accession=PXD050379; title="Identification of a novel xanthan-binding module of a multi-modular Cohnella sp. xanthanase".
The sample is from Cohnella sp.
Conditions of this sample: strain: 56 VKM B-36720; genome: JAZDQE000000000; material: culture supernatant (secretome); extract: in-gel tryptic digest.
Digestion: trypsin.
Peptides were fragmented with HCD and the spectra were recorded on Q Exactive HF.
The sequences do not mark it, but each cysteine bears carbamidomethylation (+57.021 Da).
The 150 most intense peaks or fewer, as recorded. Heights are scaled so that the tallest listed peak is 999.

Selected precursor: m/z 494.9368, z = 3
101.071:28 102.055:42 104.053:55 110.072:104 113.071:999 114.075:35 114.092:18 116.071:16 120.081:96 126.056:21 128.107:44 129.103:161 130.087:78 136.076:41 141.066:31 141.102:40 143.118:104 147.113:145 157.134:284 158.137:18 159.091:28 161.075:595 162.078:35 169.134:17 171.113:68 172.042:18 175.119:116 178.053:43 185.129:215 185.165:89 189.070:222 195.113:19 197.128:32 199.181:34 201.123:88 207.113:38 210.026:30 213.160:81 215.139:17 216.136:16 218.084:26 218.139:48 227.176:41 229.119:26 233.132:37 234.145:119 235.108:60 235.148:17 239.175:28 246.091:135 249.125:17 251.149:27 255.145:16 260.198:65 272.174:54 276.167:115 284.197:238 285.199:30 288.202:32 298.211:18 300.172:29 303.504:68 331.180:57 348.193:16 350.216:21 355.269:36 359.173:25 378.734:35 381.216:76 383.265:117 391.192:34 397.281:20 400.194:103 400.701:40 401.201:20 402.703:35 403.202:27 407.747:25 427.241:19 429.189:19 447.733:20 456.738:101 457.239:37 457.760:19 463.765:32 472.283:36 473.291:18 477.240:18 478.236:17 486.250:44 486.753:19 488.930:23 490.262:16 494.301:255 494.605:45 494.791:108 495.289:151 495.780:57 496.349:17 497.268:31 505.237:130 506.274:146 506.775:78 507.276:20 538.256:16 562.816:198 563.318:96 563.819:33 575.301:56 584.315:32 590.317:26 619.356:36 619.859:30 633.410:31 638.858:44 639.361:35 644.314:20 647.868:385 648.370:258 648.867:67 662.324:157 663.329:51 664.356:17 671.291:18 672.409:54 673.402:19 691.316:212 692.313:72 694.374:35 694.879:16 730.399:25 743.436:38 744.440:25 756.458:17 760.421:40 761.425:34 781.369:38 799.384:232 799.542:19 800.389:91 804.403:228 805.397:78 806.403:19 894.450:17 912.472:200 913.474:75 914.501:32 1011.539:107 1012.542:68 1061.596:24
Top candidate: GMGLIVLHSGHFSK [99%]
PTMs: none; Formula: C67H107N19O17S; Monoisotopic mass: 1481.7813 Da; Mass error: +4.9 ppm; Matched intensity: 52%; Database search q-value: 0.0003; Residues the ladder does not order: G1-M2, G10-H11
Fragment assignments: 104.053 imm. M, 110.072 imm. H, 120.081 imm. F, 129.103 y1-H2O, 130.087 y1-NH3, 143.118 int. GL-CO, 147.113 y1, 161.075 a2, 162.078 a2 iso1, 171.113 int. GL, 185.165 int. IV-CO, 189.070 b2, 199.181 int. LI-CO, 207.113 int. FS-CO, 213.160 int. IV, 216.136 y2-H2O, 227.176 int. LI, 234.145 y2, 235.108 int. FS, 235.148 y2 iso1, 246.091 b3, 251.149 int. LH, 284.197 int. GLI, 285.199 int. GLI iso1, 331.180 a4, 359.173 b4, 381.216 y3, 383.265 int. GLIV, 391.192 y7-H2O^2, 400.194 y7^2, 429.189 int. SGHF, 447.733 y8-H2O^2, 456.738 y8^2, 457.239 y8^2 iso1, 488.930 prec-H2O^3, 497.268 y9-H2O^2, 506.274 y9^2, 506.775 y9^2 iso1, 507.276 y9^2 iso2, 562.816 y10^2, 563.318 y10^2 iso1, 563.819 y10^2 iso2, 575.301 y5, 619.356 y11^2, 619.859 y11^2 iso1, 638.858 y12-H2O^2, 639.361 y12-H2O^2 iso1, 644.314 y6-H2O, 647.868 y12^2, 648.370 y12^2 iso1, 648.867 y12^2 iso2, 662.324 y6, 663.329 y6 iso1, 781.369 y7-H2O, 799.384 y7, 800.389 y7 iso1, 912.472 y8, 913.474 y8 iso1, 1011.539 y9, 1012.542 y9 iso1